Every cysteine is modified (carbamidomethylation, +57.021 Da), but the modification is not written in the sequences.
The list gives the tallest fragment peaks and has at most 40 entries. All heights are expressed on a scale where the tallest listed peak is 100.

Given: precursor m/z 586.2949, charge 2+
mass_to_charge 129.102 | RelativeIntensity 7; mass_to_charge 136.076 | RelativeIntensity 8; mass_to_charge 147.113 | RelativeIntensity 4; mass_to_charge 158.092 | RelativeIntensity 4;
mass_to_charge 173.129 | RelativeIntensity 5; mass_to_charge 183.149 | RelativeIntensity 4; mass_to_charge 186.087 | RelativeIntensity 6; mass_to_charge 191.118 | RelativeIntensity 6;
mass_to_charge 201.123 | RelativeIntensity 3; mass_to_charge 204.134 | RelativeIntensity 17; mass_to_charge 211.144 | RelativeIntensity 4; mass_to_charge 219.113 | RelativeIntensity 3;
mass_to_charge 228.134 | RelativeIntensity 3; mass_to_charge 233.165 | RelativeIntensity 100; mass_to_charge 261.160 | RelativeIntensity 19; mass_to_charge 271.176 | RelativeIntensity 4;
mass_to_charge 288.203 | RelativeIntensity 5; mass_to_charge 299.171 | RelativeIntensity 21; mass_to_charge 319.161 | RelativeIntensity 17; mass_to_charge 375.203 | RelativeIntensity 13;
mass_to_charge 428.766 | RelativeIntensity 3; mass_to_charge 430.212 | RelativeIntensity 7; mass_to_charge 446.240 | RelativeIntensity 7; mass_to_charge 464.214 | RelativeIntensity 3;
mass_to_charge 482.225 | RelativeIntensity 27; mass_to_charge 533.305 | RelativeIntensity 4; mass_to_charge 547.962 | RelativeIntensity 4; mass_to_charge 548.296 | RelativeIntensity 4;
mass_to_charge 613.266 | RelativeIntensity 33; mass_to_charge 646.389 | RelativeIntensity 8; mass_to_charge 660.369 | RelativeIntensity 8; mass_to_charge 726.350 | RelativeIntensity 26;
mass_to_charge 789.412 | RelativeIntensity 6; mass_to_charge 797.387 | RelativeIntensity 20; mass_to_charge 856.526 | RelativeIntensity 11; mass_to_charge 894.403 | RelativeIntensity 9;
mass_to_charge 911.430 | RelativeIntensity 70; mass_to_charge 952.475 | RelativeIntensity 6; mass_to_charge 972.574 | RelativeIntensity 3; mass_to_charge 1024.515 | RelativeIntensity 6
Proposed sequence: FINALMYDGK (high, 99%)
Mods: none | Elemental formula: C54H82N12O15S | Precursor error: +0.8 ppm | Backbone bonds with an ion: 9 of 9 | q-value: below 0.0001 | Organism: Sulfurospirillum multivorans | Neutral mass: 1170.575 Da | Residues whose order the peaks leave open: none
Peak identities: y1 at 147.11; y2 at 204.13; y3 at 319.16; y4 at 482.23; y5 at 613.27; y6 at 726.35; y7 at 797.39; y8 at 911.43; y9 at 1024.52; b2 at 261.16; b3 at 375.20; b4 at 446.24; y1-H2O at 129.10; y4-H2O at 464.21; y8-NH3 at 894.40; a2 at 233.17; internal-NA-CO at 158.09; internal-NA at 186.09; internal-IN at 228.13; internal-INA at 299.17; internal-NALM at 430.21; Y immonium at 136.08

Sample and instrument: The study's record names Sulfurospirillum multivorans and Sulfurospirillum cavolei NBRC 109482. The sample: material: cells; extract: crude extract, short SDS gel cleanup. The digesting enzyme was trypsin. Instrument and fragmentation method: Orbitrap Fusion, HCD.